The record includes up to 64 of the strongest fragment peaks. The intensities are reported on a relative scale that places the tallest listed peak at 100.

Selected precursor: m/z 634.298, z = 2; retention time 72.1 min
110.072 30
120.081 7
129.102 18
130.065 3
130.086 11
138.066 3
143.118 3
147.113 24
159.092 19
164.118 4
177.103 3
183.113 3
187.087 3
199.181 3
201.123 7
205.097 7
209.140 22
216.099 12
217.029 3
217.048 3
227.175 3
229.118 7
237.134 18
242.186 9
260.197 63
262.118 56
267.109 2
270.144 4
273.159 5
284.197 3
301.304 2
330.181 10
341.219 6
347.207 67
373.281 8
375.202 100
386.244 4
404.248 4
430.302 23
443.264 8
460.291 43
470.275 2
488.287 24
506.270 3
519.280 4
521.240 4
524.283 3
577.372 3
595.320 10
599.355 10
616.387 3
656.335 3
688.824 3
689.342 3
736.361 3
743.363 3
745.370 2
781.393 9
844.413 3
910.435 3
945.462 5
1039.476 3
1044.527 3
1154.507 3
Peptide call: LDEEFLNMEK, 90%
Molecular formula: C55H86N12O20S; Calculated monoisotopic mass: 1266.5802 Da; Share of listed intensity explained: 13%; Bond coverage: 6 of 9; Neutral mass: 1266.581 Da; Stretches of unproven order: F5-L6, N7-E9
Fragment assignments:
110.072 30 ?
120.081 7 imm. F
129.102 18 y1-H2O
130.065 3 ?
130.086 11 y1-NH3
138.066 3 ?
143.118 3 ?
147.113 24 y1
159.092 19 ?
164.118 4 ?
177.103 3 ?
183.113 3 ?
187.087 3 ?
199.181 3 ?
201.123 7 a2
205.097 7 ?
209.140 22 ?
216.099 12 ?
217.029 3 ?
217.048 3 ?
227.175 3 ?
229.118 7 b2
237.134 18 ?
242.186 9 ?
260.197 63 ?
262.118 56 ?
267.109 2 ?
270.144 4 ?
273.159 5 ?
284.197 3 ?
301.304 2 ?
330.181 10 ?
341.219 6 ?
347.207 67 ?
373.281 8 ?
375.202 100 ?
386.244 4 ?
404.248 4 ?
430.302 23 ?
443.264 8 ?
460.291 43 ?
470.275 2 ?
488.287 24 ?
506.270 3 ?
519.280 4 ?
521.240 4 y4
524.283 3 ?
577.372 3 ?
595.320 10 ?
599.355 10 ?
616.387 3 ?
656.335 3 ?
688.824 3 ?
689.342 3 ?
736.361 3 ?
743.363 3 ?
745.370 2 ?
781.393 9 y6
844.413 3 ?
910.435 3 y7
945.462 5 ?
1039.476 3 y8
1044.527 3 ?
1154.507 3 y9

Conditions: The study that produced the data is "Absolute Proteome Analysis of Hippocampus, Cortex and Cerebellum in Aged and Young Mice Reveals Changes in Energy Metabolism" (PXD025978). The material is from Mus musculus. Conditions of this sample: strain: C57BL/10J; extract: SDS lysate, MED FASP LysC and trypsin digest. The proteins were cleaved with trypsin. How were the spectra acquired? On Q Exactive HF, using HCD.